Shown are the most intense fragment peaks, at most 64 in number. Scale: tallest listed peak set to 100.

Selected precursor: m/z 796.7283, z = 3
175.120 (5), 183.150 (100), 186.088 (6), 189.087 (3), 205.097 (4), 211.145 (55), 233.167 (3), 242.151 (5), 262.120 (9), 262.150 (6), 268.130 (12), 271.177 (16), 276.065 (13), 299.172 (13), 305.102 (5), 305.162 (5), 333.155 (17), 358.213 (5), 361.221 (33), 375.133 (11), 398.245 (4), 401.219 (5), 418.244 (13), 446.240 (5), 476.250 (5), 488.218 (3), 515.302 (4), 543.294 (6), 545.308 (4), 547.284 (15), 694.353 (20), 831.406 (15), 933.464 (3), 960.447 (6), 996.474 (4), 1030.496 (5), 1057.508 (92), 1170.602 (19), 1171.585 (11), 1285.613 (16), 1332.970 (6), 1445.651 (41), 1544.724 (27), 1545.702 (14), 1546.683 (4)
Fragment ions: y1 +R 175.120 | y2 +S 262.150 | y3 +V 361.221 | y4 +D 476.250 | y5 +A 547.284 | y6 +F 694.353 | y7 +H 831.406 | y8 +E 960.447 | y9 +P 1057.508 | y10 +L 1170.602 | y11 +D 1285.613 | y12 +C[Carbamidomethyl] 1445.651 | y13 +V 1544.724 | b2 +ST 189.087 | b3-H2O 268.130 | internal PL-CO 183.150 | internal GGA 186.088 | internal FG 205.097 | internal PL 211.145 | internal GAI 242.151 | internal FGG 262.120 | internal C[Carbamidomethyl]D 276.065 | internal GGAI 299.172 | internal FGGA 333.155 | internal PLF 358.213 | internal VC[Carbamidomethyl]D 375.133 | internal IVC[Carbamidomethyl]D 488.218 | internal PLFGGA 543.294
Ranked matches:
#1 STPLFGGAIVC[Carbamidomethyl]DLPEHFADVSR | 0.99
Molecular formula: C106H162N28O33S | Error: +2.1 ppm | Share of listed intensity explained: 83% | Bond coverage: 14 of 21 | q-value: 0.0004 | Order taken from the database: S1-T2, P3-I9

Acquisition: The sample is from Sordaria macrospora. The study compares the proteomes of wild-type Sordaria macrospora sexual spores (ascospores) and vegetative mycelium to understand spore stress resistance. Three biological replicates per stage were analysed by label-free quantitative LC-MS after gel fractionation of each sample. Sample conditions: genotype: wild type; medium: SWG medium. Digest: trypsin. Acquired on Q Exactive HF with HCD.